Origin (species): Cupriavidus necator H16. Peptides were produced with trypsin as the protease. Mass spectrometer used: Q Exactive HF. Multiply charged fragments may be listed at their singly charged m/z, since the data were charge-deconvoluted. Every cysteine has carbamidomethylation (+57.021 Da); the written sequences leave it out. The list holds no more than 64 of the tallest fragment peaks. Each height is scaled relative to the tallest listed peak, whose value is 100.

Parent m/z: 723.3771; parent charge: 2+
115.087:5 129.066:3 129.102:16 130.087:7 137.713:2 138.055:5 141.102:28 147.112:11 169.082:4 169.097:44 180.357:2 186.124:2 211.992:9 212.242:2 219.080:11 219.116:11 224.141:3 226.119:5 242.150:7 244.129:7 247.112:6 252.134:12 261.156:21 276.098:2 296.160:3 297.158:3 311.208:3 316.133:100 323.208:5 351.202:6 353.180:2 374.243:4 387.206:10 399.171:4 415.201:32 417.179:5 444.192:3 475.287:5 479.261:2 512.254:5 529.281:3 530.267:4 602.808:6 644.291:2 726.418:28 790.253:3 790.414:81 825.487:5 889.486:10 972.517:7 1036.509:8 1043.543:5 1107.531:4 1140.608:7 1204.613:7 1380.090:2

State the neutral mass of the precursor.
The expression (m/z − 1.00728) × 2 evaluates to 1444.740 Da.

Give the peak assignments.
int PAM[Oxidation]	316.133
y7	790.414
int PAM[Oxidation]V	415.201
y7-CH4SO	726.418
y2	261.156
y1-H2O	129.102
y1	147.112
y8	889.486
y9	1036.509
y9-CH4SO	972.517
y11-CH4SO	1140.608
y11	1204.613
y2-NH3	244.129
b3	242.150
y1-NH3	130.087
y11^2+	602.808
int PAM[Oxidation]VP	512.254
int PAM[Oxidation]T	417.179
y4	475.287
y8-CH4SO	825.487
int PAM[Oxidation]TI	530.267
y3	374.243
b2	129.066
b3-H2O	224.141

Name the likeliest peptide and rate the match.
AGLPAM[Oxidation]VPAM[Oxidation]TINK [confident, 99%]